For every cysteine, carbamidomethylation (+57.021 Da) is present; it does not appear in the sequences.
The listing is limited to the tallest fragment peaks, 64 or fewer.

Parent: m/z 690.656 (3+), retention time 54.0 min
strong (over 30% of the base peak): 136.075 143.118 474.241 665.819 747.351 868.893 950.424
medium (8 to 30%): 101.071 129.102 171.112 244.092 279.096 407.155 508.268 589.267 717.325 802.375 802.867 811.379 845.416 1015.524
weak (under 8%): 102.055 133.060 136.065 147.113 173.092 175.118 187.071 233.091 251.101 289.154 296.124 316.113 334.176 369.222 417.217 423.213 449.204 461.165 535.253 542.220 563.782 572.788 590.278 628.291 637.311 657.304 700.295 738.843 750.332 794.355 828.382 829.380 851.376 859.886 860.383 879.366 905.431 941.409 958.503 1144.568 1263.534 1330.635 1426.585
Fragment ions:
m/z 175.118: y1+ +R
m/z 417.217: y4+ +GGQ
m/z 474.241: y5+ +G
m/z 589.267: y6+ +N[+0.9840]
m/z 717.325: y7+ +Q
m/z 845.416: y8+ +K
m/z 423.213: y8++
m/z 958.503: y9+ +L
m/z 1015.524: y10+ +G
m/z 508.268: y10++
m/z 1144.568: y11+ +E
m/z 572.788: y11++
m/z 637.311: y12++ +E
m/z 1330.635: y13+ +G
m/z 665.819: y13++
m/z 747.351: y14++ +Y
m/z 811.379: y15++ +Q
m/z 868.893: y16++ +D
m/z 950.424: y17++ +Y
m/z 171.112: b2+ +GI
m/z 334.176: b3+ +Y
m/z 449.204: b4+ +D
m/z 700.295: y7-NH3+
m/z 563.782: y11-H2O++
m/z 657.304: y13-NH3++
m/z 738.843: y14-NH3++
m/z 802.375: y15-H2O++
m/z 802.867: y15-NH3++
m/z 859.886: y16-H2O++
m/z 860.383: y16-NH3++
m/z 143.118: a2+
m/z 187.071: internal-GE
m/z 244.092: internal-DQ
m/z 251.101: internal-YD-CO
m/z 279.096: internal-YD
m/z 316.113: internal-GEE
m/z 407.155: internal-YDQ
m/z 101.071: imm. Q
m/z 102.055: imm. E
m/z 136.075: imm. Y
Assignment: GIYDQYGEEGLKQN[+0.9840]GGGQR (99%)
Formula: C87H132N26O33; Matched intensity: 88%; Bonds covered: 15 of 18; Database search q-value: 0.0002; Stretches of unproven order: G1-I2, G16-Q18

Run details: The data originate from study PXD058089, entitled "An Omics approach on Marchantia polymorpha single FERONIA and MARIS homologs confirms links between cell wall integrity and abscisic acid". Organism(s): Marchantia polymorpha. Sample details: run type: fraction series; material: thallus with rhizoids; pooled conditions: Tak-1, Tak-2, Mpfer-1, Mpmri-1; extract: strong cation exchange fractionation; fraction: SCX fraction 6. The digesting enzyme was trypsin. Instrument = Q Exactive Plus; fragmentation = HCD.